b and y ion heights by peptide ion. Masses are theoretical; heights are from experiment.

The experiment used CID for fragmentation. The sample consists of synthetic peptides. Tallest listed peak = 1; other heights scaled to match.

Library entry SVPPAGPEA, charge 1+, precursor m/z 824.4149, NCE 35
[284.16, 0.01] [b3],
[316.15, 0.01] [y3],
[373.17, 0.01] [y4],
[381.21, 0.01] [b4],
[444.21, 0.01] [y5],
[452.25, 0.01] [b5],
[509.27, 0.01] [b6],
[541.26, 0.01] [y6],
[638.31, 1.00] [y7],
[735.37, 0.02] [b8],
[737.38, 0.01] [y8]

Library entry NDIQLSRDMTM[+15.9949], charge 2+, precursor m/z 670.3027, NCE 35
[230.08, 0.11] [b2],
[267.10, 0.36] [y2],
[335.14, 0.01] [y5++],
[343.16, 0.62] [b3],
[398.14, 0.06] [y3],
[414.22, 0.01] [b7++],
[435.20, 0.01] [y7++],
[471.22, 0.19] [b4],
[499.23, 0.05] [y8++],
[513.17, 0.14] [y4],
[537.26, 0.02] [b9++],
[555.77, 0.34] [y9++],
[584.30, 0.50] [b5],
[587.78, 0.17] [b10++],
[613.28, 0.03] [y10++],
[756.30, 1.00] [y6],
[827.44, 0.27] [b7],
[869.39, 0.76] [y7],
[942.46, 0.13] [b8],
[997.44, 0.72] [y8],
[1073.50, 0.65] [b9],
[1110.53, 0.09] [y9],
[1174.55, 0.55] [b10]

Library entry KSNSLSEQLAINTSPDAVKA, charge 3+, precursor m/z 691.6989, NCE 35
[209.11, 0.01] [b4++],
[216.13, 0.01] [b2],
[218.15, 0.09] [y2],
[252.14, 0.01] [y5++],
[309.17, 0.01] [b6++],
[317.22, 0.01] [y3],
[330.18, 0.01] [b3],
[344.19, 0.01] [y7++],
[388.26, 0.01] [y4],
[417.21, 0.01] [b4],
[494.26, 0.03] [b9++],
[503.28, 0.01] [y5],
[508.27, 0.02] [y10++],
[529.78, 0.09] [b10++],
[586.32, 0.11] [b11++],
[600.34, 0.08] [y6],
[617.33, 0.02] [b6],
[643.34, 0.12] [b12++],
[664.36, 0.10] [y13++],
[687.37, 0.01] [y7],
[728.89, 0.05] [y14++],
[737.38, 0.05] [b14++],
[746.37, 0.01] [b7],
[772.40, 0.01] [y15++],
[785.91, 0.01] [b15++],
[788.41, 0.04] [y8],
[843.42, 0.01] [b16++],
[872.46, 0.03] [y17++],
[874.43, 0.02] [b8],
[878.94, 0.06] [b17++],
[902.46, 0.09] [y9],
[928.47, 1.00] [b18++],
[929.48, 0.39] [y18++],
[973.00, 0.26] [y19++],
[987.51, 0.01] [b9],
[992.52, 0.02] [b19++],
[1015.54, 0.02] [y10],
[1058.55, 0.04] [b10],
[1086.58, 0.01] [y11],
[1171.63, 0.02] [b11],
[1199.66, 0.01] [y12],
[1285.67, 0.01] [b12],
[1327.72, 0.01] [y13],
[1386.72, 0.01] [b13],
[1473.75, 0.01] [b14]

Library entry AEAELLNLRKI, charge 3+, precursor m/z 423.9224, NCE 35
[132.10, 0.01] [y1],
[201.09, 0.10] [b2],
[208.65, 0.01] [y3++],
[260.20, 0.01] [y2],
[265.19, 0.01] [y4++],
[272.12, 0.01] [b3],
[322.22, 0.01] [y5++],
[378.76, 0.01] [y6++],
[401.17, 0.01] [b4],
[416.30, 0.01] [y3],
[435.30, 0.03] [y7++],
[499.82, 0.07] [y8++],
[514.25, 0.01] [b5],
[529.38, 0.01] [y4],
[535.34, 1.00] [y9++],
[569.83, 0.01] [b10++],
[599.86, 0.07] [y10++],
[627.33, 0.01] [b6],
[643.42, 0.01] [y5],
[741.38, 0.01] [b7],
[756.51, 0.01] [y6],
[869.59, 0.01] [y7],
[998.64, 0.01] [y8],
[1010.56, 0.01] [b9]

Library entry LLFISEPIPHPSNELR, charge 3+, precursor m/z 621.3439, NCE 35
[227.18, 0.08] [b2],
[288.20, 0.01] [y2],
[358.19, 0.01] [y6++],
[374.24, 0.12] [b3],
[417.25, 0.01] [y3],
[475.25, 0.05] [y8++],
[487.33, 0.07] [b4],
[531.79, 0.01] [y9++],
[574.33, 0.03] [b10++],
[574.36, 0.03] [b5],
[580.31, 0.31] [y10++],
[644.84, 0.05] [y11++],
[688.35, 0.71] [y12++],
[703.40, 0.05] [b6],
[715.37, 0.01] [y6],
[723.39, 0.01] [b13++],
[744.89, 0.33] [y13++],
[787.91, 0.01] [b14++],
[800.46, 0.01] [b7],
[818.43, 1.00] [y14++],
[844.46, 0.01] [b15++],
[852.43, 0.01] [y7],
[874.97, 0.02] [y15++],
[913.54, 0.01] [b8],
[949.48, 0.02] [y8],
[1147.65, 0.01] [b10],
[1159.62, 0.01] [y10]

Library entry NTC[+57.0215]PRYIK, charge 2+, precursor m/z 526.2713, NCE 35
[147.11, 0.01] [y1],
[216.10, 0.12] [b2],
[260.20, 0.03] [y2],
[315.14, 0.02] [b5++],
[338.71, 0.01] [y5++],
[376.13, 0.14] [b3],
[396.68, 0.03] [b6++],
[418.73, 0.48] [y6++],
[423.26, 0.05] [y3],
[453.22, 0.06] [b7++],
[469.25, 0.50] [y7++],
[473.18, 0.01] [b4],
[579.36, 0.03] [y4],
[629.28, 0.06] [b5],
[676.41, 1.00] [y5],
[792.35, 0.15] [b6],
[836.44, 0.60] [y6],
[905.43, 0.64] [b7],
[937.49, 0.02] [y7]

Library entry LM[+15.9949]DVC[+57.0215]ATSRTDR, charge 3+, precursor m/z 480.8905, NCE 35
[175.12, 0.02] [y1],
[261.13, 0.05] [b2],
[274.15, 0.01] [y4++],
[290.15, 0.01] [y2],
[317.67, 0.01] [y5++],
[368.19, 0.02] [y6++],
[376.15, 0.02] [b3],
[391.19, 0.01] [y3],
[403.71, 0.02] [y7++],
[475.22, 0.21] [b4],
[483.72, 0.01] [y8++],
[525.74, 0.02] [b9++],
[533.26, 0.09] [y9++],
[547.29, 0.01] [y4],
[576.26, 0.01] [b10++],
[590.77, 1.00] [y10++],
[633.78, 0.03] [b11++],
[634.33, 0.03] [y5],
[635.25, 0.01] [b5],
[664.29, 0.20] [y11++],
[706.29, 0.01] [b6],
[735.37, 0.01] [y6],
[806.41, 0.01] [y7],
[807.34, 0.01] [b7],
[894.37, 0.01] [b8],
[1050.47, 0.01] [b9]

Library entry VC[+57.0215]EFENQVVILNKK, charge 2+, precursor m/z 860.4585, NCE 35
[260.11, 0.07] [b2],
[275.21, 0.06] [y2],
[389.15, 0.45] [b3],
[389.25, 0.45] [y3],
[407.28, 0.01] [y7++],
[471.31, 0.01] [y8++],
[502.33, 0.74] [y4],
[528.33, 0.02] [y9++],
[536.22, 0.10] [b4],
[592.85, 0.02] [y10++],
[615.42, 1.00] [y5],
[665.26, 0.11] [b5],
[666.39, 0.25] [y11++],
[714.49, 0.77] [y6],
[730.91, 0.38] [y12++],
[779.30, 0.10] [b6],
[787.41, 0.03] [b13++],
[810.92, 0.68] [y13++],
[813.56, 0.52] [y7],
[907.36, 0.23] [b7],
[941.61, 0.26] [y8],
[1006.43, 0.34] [b8],
[1055.66, 0.86] [y9],
[1105.50, 0.39] [b9],
[1184.70, 0.58] [y10],
[1218.58, 0.31] [b10],
[1331.67, 0.70] [b11],
[1331.77, 0.70] [y11],
[1445.71, 0.06] [b12],
[1460.81, 0.42] [y12],
[1573.80, 0.02] [b13],
[1620.84, 0.01] [y13]

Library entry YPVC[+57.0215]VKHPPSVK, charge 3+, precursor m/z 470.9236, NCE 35
[147.11, 0.03] [y1],
[167.11, 0.01] [y3++],
[215.64, 0.01] [y4++],
[246.18, 0.01] [y2],
[261.12, 0.07] [b2],
[264.16, 0.17] [y5++],
[332.69, 0.21] [y6++],
[333.21, 0.21] [y3],
[360.19, 0.02] [b3],
[374.20, 0.01] [b6++],
[396.74, 0.01] [y7++],
[430.27, 0.06] [y4],
[442.73, 0.12] [b7++],
[446.27, 0.01] [y8++],
[491.25, 0.01] [b8++],
[520.22, 0.02] [b4],
[526.29, 0.14] [y9++],
[527.32, 0.37] [y5],
[539.78, 0.01] [b9++],
[575.82, 0.52] [y10++],
[583.29, 0.01] [b10++],
[619.29, 0.08] [b5],
[624.35, 1.00] [y11++],
[632.83, 0.22] [b11++],
[664.38, 0.09] [y6],
[747.39, 0.10] [b6],
[792.47, 0.01] [y7],
[884.44, 0.01] [b7],
[891.54, 0.01] [y8],
[981.50, 0.01] [b8],
[1051.57, 0.01] [y9]

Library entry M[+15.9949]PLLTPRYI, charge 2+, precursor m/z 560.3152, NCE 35
[245.10, 0.23] [b2],
[274.66, 0.01] [y4++],
[295.17, 0.03] [y2],
[325.19, 0.01] [y5++],
[358.18, 0.38] [b3],
[381.73, 0.01] [y6++],
[413.24, 0.02] [b7++],
[438.27, 0.03] [y7++],
[451.27, 0.02] [y3],
[471.26, 0.43] [b4],
[486.80, 0.11] [y8++],
[494.77, 0.11] [b8++],
[548.32, 0.63] [y4],
[572.31, 0.08] [b5],
[649.37, 1.00] [y5],
[669.36, 0.01] [b6],
[762.45, 0.73] [y6],
[825.47, 0.01] [b7],
[875.53, 0.32] [y7],
[972.59, 0.06] [y8],
[988.53, 0.01] [b8]

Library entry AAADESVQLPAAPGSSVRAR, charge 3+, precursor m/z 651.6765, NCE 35
[214.12, 0.02] [b3],
[246.16, 0.01] [y2],
[251.17, 0.01] [y4++],
[294.68, 0.01] [y5++],
[329.15, 0.04] [b4],
[338.20, 0.01] [y6++],
[415.24, 0.10] [y8++],
[450.75, 0.03] [y9++],
[458.19, 0.08] [b5],
[486.27, 0.02] [y10++],
[501.33, 0.01] [y4],
[534.80, 1.00] [y11++],
[545.22, 0.05] [b6],
[588.36, 0.02] [y5],
[591.34, 0.49] [y12++],
[644.29, 0.05] [b7],
[655.37, 0.06] [y13++],
[675.39, 0.01] [y6],
[732.41, 0.01] [y7],
[748.42, 0.62] [y15++],
[772.35, 0.06] [b8],
[812.94, 0.18] [y16++],
[829.46, 0.05] [y8],
[854.44, 0.01] [b18++],
[870.46, 0.37] [y17++],
[885.43, 0.15] [b9],
[889.96, 0.01] [b19++],
[900.50, 0.01] [y9],
[905.97, 0.38] [y18++],
[941.49, 0.01] [y19++],
[971.54, 0.01] [y10],
[982.48, 0.01] [b10],
[1053.52, 0.01] [b11],
[1068.59, 0.02] [y11],
[1124.56, 0.02] [b12]